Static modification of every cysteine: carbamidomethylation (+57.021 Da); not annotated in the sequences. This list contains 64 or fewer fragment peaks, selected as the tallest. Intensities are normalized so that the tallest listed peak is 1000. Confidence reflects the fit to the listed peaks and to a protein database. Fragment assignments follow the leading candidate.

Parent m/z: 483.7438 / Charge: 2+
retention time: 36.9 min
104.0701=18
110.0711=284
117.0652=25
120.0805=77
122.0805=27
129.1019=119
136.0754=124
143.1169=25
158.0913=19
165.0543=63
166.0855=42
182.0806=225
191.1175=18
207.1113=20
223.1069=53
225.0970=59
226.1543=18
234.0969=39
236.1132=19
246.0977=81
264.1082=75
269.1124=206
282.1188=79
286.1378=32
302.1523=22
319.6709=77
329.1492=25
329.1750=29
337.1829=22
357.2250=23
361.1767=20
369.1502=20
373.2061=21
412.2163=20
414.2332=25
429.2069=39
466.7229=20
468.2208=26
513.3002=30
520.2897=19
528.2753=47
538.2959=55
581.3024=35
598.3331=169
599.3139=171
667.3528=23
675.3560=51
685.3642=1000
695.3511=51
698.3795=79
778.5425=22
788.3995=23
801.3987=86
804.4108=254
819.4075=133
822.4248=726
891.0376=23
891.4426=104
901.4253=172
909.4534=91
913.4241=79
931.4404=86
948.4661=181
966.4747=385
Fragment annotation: {"y1 +F": 166.0855, "y2 +Y": 329.1492, "y4 +LR": 598.3331, "y5 +S": 685.3642, "y6 +H": 822.4248, "y7 +S": 909.4534, "b3 +GSH": 282.1188, "b4 +S": 369.1502, "b6(2+) +LR": 319.6709, "b7 +Y": 801.3987, "y3-NH3": 468.2208, "y4-NH3": 581.3024, "y5-H2O": 667.3528, "y6-H2O": 804.4108, "y7-H2O": 891.4426, "b3-H2O": 264.1082, "a2": 117.0652, "prec": 966.4747, "int(SH)": 225.0970, "int(SLR)": 357.2250, "int(SLRY)": 520.2897, "Imm-H": 110.0711, "Imm-F": 120.0805, "Imm-Y": 136.0754}
Top candidate: GSHSLRYF
Estimated confidence: high
Modifications: none; Molecular formula: C44H63N13O12; Calculated mass: 965.4719 Da; Precursor mass error: +1.2 ppm; Matched intensity: 61%; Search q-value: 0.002; Protein: HLA class I histocompatibility antigen, alpha chain F (HLA-F, P30511); Residues: 22-29; Precursor neutral mass: 965.473 Da
Probable co-eluting peptide: NAKDVAVSY [z=2] - y1 182.0806, y2 269.1124, b4 429.2069, b5 528.2753, b6 599.3139, b7 698.3795

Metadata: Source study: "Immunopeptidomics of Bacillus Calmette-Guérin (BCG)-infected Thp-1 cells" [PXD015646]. Sample conditions: organism: Homo sapiens infected with Mycobacterium bovis BCG; strain: THP-1; material: macrophage-like cells (PMA-differentiated); treatment: infection with BCG-GFP; extract: HLA class I-bound peptides (W6/32 immunoprecipitation); fraction: pooled odd HPLC fractions. Protease digestion: not performed. MS instrument: Orbitrap Fusion Lumos.